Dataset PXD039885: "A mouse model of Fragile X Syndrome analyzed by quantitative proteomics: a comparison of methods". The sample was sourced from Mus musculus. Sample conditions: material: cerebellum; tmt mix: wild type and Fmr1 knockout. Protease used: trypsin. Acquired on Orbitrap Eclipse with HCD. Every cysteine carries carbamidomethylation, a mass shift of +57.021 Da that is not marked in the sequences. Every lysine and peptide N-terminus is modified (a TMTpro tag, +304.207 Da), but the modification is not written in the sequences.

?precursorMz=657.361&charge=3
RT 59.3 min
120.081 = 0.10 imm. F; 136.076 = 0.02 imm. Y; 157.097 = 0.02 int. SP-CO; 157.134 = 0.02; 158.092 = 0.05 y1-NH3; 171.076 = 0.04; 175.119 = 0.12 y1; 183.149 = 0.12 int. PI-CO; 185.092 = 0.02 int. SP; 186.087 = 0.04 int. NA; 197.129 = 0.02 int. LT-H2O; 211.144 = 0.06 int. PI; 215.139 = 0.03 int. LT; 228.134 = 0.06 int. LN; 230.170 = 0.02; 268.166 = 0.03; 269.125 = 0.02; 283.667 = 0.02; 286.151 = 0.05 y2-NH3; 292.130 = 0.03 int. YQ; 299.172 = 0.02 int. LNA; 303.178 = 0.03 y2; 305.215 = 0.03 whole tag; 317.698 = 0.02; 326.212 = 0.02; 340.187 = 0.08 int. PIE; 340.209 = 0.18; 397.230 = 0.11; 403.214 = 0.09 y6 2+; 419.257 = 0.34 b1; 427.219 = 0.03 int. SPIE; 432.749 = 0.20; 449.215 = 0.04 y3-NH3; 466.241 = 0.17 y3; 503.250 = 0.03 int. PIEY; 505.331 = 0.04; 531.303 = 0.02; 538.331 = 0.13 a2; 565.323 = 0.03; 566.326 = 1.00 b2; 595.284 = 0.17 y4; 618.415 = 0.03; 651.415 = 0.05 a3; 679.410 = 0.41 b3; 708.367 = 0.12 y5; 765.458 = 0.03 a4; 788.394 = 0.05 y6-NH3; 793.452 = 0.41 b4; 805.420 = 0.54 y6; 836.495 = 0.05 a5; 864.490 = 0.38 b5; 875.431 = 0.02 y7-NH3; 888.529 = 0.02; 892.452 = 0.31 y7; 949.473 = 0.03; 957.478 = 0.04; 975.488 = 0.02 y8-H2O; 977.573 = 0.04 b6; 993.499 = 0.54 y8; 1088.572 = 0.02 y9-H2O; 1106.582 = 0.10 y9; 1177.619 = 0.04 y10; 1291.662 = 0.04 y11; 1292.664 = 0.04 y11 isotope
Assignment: NFLNALTSPIEYQR
Match confidence: firm, 99%
Runners-up: -
Formula: C83[13C]7H141N21[15N]2O26
Explained intensity: 87%
Backbone bonds with an ion: 13 of 13
From protein: Triple functional domain protein (Trio, Q0KL02)
Residues the ladder does not order: none